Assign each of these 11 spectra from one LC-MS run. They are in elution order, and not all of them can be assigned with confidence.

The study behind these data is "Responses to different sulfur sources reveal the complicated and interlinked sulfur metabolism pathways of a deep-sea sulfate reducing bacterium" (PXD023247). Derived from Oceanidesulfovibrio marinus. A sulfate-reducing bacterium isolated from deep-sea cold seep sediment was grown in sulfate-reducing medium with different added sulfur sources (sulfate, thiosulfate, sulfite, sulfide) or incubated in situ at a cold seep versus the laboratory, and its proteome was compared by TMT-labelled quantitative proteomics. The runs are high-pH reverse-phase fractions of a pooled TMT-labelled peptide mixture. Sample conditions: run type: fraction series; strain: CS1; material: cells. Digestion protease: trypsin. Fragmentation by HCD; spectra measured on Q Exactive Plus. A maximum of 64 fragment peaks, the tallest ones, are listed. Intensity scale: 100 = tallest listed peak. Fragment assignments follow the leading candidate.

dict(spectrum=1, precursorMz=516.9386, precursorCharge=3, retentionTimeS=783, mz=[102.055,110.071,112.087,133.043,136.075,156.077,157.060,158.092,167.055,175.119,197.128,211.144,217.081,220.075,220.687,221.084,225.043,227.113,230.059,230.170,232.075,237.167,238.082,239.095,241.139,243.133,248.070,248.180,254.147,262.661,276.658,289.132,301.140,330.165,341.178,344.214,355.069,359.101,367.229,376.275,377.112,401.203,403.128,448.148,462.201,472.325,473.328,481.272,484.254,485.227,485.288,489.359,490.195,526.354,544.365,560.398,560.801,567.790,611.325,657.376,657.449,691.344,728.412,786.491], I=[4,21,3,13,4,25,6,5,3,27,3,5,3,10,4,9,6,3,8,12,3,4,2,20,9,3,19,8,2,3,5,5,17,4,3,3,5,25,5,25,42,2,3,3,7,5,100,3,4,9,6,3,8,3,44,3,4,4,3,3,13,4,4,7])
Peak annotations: 156.077 = y1, 227.113 = y2, 344.214 = b1, 657.376 = b4, 728.412 = b5, 567.790 = b9-18^2+, 102.055 = imm. E, 110.071 = imm. H, 230.170 = intact tag
Call: (+229.16)-NIAEAHEGTVAAH
Match confidence: 0.35

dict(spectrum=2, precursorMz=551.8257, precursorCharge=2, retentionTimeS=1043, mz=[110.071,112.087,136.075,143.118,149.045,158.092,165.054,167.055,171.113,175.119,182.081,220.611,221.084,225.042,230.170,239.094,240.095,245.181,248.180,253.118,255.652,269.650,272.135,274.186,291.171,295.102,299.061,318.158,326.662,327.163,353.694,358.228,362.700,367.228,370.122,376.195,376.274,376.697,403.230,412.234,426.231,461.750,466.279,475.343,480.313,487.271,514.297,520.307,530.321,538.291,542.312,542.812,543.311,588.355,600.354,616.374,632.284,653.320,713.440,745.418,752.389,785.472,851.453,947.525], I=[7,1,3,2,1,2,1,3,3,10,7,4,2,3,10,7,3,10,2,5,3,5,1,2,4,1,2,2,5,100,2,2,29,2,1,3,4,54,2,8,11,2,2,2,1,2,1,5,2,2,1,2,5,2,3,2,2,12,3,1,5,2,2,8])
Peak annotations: 175.119 = y1, 616.374 = y5, 745.418 = y6, 358.228 = b2, 487.271 = b3, 600.354 = b4, 713.440 = b5, 158.092 = y1-17, 272.135 = y2-17, 543.311 = parent-17^2+, 112.087 = imm. R-17, 230.170 = intact tag
Call: (+229.16)-AGEILTNR
Match confidence: 0.70

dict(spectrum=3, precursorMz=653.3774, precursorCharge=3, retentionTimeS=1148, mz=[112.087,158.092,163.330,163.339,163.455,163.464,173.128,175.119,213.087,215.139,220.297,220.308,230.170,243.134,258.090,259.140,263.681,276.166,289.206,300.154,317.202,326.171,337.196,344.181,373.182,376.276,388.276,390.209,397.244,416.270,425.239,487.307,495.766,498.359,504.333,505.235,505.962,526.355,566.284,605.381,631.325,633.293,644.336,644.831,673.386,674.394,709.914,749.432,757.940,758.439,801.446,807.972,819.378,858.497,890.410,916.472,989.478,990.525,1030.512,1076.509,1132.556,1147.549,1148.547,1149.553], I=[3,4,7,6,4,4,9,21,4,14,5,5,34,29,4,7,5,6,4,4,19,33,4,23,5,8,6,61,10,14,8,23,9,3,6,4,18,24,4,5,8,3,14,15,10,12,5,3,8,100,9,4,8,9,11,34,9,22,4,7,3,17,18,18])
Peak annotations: 376.276 = y1, 504.333 = y2, 605.381 = y3, 990.525 = y6, 495.766 = y6^2+, 674.394 = y7^2+, 709.914 = y8^2+, 758.439 = y9^2+, 807.972 = y10^2+, 858.497 = y11^2+, 243.134 = b2, 344.181 = b3, 487.307 = y2-17, 749.432 = y9-18^2+, 326.171 = b3-18, 425.239 = b4-18, 215.139 = a2, 526.355 = int(PAK(+229.16)), 230.170 = intact tag
Call: LETVPAK(+229.16)PC(+57.02)QTQK(+229.16)
Match confidence: 0.99

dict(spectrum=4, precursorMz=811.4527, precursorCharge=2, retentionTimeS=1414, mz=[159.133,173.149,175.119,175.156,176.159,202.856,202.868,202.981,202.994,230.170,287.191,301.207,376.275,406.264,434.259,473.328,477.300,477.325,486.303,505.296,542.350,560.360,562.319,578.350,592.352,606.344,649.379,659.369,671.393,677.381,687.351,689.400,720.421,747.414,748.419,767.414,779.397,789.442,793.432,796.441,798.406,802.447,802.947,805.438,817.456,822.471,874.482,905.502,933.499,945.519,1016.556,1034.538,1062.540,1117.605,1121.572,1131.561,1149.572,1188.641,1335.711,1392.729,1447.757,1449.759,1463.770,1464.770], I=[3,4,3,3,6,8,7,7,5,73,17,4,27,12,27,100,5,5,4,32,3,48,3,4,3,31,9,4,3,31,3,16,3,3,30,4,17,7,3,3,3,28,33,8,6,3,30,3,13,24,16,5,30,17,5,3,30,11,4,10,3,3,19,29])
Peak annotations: 376.275 = y1, 473.328 = y2, 560.360 = y3, 689.400 = y4, 817.456 = y5, 874.482 = y6, 945.519 = y7, 1016.556 = y8, 1117.605 = y9, 1188.641 = y10, 1335.711 = y11, 287.191 = b1, 434.259 = b2, 505.296 = b3, 606.344 = b4, 677.381 = b5, 748.419 = b6, 805.438 = b7, 933.499 = b8, 1062.540 = b9, 1149.572 = b10, 542.350 = y3-18, 671.393 = y4-18, 659.369 = b5-18, 1131.561 = b10-18, 406.264 = a2, 477.300 = a3, 578.350 = a4, 720.421 = a6, 905.502 = a8, 1034.538 = a9, 1121.572 = a10, 802.447 = parent-18^2+, 230.170 = intact tag, 802.947 = parent-18^2+ 13C
Call: (+229.16)-GFATAAGQQ(+0.98)SPK(+229.16)
Match confidence: 0.99

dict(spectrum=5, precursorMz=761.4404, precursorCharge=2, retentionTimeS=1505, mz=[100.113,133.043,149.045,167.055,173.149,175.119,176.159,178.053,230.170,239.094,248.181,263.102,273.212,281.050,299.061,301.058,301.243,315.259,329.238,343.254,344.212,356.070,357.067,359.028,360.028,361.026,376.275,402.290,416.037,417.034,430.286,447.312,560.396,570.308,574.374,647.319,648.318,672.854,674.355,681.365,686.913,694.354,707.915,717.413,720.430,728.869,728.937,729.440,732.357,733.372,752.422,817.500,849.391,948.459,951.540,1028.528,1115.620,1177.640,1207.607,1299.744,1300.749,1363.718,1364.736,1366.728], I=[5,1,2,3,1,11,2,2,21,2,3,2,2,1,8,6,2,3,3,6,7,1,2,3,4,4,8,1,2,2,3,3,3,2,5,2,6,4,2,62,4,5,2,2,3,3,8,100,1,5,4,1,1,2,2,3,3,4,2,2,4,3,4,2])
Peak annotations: 376.275 = y1, 447.312 = y2, 560.396 = y3, 817.500 = y5, 343.254 = b1, 430.286 = b2, 1115.620 = y8-64, 315.259 = a1, 402.290 = a2, 729.440 = parent-64^2+, 230.170 = intact tag
Call: (+229.16)-LSM(+15.99)QQELAK(+229.16)
Match confidence: 0.80

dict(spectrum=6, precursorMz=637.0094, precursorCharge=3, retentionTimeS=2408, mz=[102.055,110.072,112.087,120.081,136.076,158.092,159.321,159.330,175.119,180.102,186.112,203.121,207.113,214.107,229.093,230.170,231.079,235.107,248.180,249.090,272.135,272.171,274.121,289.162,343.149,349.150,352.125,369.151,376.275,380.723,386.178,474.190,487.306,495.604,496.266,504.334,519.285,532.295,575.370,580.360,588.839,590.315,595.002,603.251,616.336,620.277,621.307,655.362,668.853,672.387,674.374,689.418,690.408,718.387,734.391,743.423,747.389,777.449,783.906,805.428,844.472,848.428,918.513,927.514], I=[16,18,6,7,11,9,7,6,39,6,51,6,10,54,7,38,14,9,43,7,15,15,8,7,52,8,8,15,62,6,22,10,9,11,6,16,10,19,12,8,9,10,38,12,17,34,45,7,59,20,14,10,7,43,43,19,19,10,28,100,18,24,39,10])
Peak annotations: no assignments
Call: no reliable match

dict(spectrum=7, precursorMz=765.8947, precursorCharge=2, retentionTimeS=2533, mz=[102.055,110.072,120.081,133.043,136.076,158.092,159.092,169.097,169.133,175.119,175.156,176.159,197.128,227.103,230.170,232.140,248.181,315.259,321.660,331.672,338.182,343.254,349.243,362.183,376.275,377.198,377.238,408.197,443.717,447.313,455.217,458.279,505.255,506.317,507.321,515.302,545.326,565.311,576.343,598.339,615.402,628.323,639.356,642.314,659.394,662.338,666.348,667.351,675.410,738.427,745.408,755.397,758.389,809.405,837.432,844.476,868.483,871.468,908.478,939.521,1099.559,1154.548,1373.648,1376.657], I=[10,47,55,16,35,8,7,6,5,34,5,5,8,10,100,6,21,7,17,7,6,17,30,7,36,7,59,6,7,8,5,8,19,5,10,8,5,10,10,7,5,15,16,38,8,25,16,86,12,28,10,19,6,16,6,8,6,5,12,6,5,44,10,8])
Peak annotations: 175.119 = y1, 232.140 = y2, 565.311 = y5, 1154.548 = y10, 377.238 = b1, 545.326 = b3, 837.432 = b5, 158.092 = y1-17, 362.183 = y3-17, 349.243 = a1, 102.055 = imm. E, 120.081 = imm. F, 136.076 = imm. Y, 230.170 = intact tag
Call: (+229.16)-FPAYEESVFGR
Match confidence: 0.99

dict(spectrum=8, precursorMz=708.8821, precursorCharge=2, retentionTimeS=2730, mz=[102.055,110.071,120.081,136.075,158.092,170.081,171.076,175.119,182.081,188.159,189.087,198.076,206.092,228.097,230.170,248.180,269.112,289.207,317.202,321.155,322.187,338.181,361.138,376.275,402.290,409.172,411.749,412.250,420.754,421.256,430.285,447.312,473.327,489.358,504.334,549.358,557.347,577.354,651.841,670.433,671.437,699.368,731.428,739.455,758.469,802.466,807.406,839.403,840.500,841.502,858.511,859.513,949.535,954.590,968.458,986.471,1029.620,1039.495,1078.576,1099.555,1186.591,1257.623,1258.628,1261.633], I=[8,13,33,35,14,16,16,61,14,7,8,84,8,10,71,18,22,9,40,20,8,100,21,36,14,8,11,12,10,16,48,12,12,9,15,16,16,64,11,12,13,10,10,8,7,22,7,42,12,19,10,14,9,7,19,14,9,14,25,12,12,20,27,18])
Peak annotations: 175.119 = y1, 338.181 = y2, 839.403 = y7, 986.471 = y8, 1099.555 = y9, 317.202 = b1, 430.285 = b2, 577.354 = b3, 731.428 = b5, 802.466 = b6, 949.535 = b7, 1078.576 = b8, 158.092 = y1-17, 321.155 = y2-17, 968.458 = y8-18, 289.207 = a1, 402.290 = a2, 549.358 = a3, 699.368 = parent-18^2+, 102.055 = imm. E, 120.081 = imm. F, 136.075 = imm. Y, 230.170 = intact tag
Call: (+229.16)-SLFPGAFEYR at M+1
Match confidence: 0.99

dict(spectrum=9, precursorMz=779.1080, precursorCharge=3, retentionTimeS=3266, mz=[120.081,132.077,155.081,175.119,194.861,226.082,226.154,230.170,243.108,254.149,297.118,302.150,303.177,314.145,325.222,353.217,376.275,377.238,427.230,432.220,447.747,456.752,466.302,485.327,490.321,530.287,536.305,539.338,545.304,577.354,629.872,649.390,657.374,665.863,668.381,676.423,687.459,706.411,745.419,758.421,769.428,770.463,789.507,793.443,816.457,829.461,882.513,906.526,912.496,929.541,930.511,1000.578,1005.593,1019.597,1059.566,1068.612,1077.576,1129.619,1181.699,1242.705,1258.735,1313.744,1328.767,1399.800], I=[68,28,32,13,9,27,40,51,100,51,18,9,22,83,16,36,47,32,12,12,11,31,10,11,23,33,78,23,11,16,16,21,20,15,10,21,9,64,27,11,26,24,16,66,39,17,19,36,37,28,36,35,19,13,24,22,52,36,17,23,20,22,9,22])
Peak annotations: 376.275 = y1, 536.305 = y2, 649.390 = y3, 706.411 = y4, 793.443 = y5, 906.526 = y6, 1005.593 = y7, 1258.735 = y10, 629.872 = y10^2+, 485.327 = b3, 657.374 = b5, 758.421 = b6, 829.461 = b7, 930.511 = b8, 1077.576 = b9, 745.419 = y12-17^2+, 912.496 = b8-18, 1059.566 = b9-18, 254.149 = int(PGV), 302.150 = int(FPG), 353.217 = int(PGVV), 466.302 = int(PGVVL), 120.081 = imm. F, 230.170 = intact tag
Call: (+229.16)-AAIGDTATFPGVVLSGIC(+57.02)K(+229.16)
Match confidence: 0.99

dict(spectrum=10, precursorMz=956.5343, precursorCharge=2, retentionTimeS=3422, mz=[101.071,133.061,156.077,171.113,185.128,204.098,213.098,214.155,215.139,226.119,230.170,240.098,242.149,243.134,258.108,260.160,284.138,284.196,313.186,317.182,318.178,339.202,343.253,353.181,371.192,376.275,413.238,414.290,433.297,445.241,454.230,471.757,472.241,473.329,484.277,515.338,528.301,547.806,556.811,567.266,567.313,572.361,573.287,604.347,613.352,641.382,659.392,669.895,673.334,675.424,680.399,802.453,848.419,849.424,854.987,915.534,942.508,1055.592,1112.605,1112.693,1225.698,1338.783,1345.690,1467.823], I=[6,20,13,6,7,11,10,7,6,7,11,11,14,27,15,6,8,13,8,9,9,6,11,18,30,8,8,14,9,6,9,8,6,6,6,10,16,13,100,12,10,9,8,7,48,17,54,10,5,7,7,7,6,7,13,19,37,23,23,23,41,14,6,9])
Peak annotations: 133.061 = y1, 204.098 = y2, 317.182 = y3, 445.241 = y4, 343.253 = b1, 414.290 = b2, 515.338 = b3, 572.361 = b4, 659.392 = b5, 942.508 = b8, 1055.592 = b9, 1112.605 = b10, 1225.698 = b11, 1338.783 = b12, 1467.823 = b13, 641.382 = b5-18, 284.196 = int(LGL), 313.186 = int(QLA), 353.181 = int(LEQ-18), 371.192 = int(LEQ), 413.238 = int(ELGL), 454.230 = int(PGELG), 484.277 = int(LLEQ), 567.313 = int(PGELGL), 101.071 = imm. Q, 230.170 = intact tag
Call: (+229.16)-LATGSPGELGLLEQLAN
Match confidence: 0.99

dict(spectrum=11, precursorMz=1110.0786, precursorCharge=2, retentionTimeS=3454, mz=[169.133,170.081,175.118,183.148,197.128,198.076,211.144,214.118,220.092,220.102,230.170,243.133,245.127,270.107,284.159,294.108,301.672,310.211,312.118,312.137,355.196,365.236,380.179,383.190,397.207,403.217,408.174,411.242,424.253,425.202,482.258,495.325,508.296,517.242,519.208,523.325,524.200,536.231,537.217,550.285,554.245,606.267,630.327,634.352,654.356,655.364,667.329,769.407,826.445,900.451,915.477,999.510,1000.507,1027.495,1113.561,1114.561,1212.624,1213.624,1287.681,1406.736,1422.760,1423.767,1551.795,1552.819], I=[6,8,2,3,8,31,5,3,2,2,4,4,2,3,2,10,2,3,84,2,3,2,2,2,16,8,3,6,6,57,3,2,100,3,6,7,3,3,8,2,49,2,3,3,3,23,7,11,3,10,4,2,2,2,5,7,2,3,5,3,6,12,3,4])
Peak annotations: 403.217 = y4, 550.285 = y5, 517.242 = b3, 630.327 = b4, 826.445 = b6, 1287.681 = b10, 230.170 = intact tag
Call: (+229.16)-GDDLPVSLFNPDGLFPVST
Match confidence: 0.60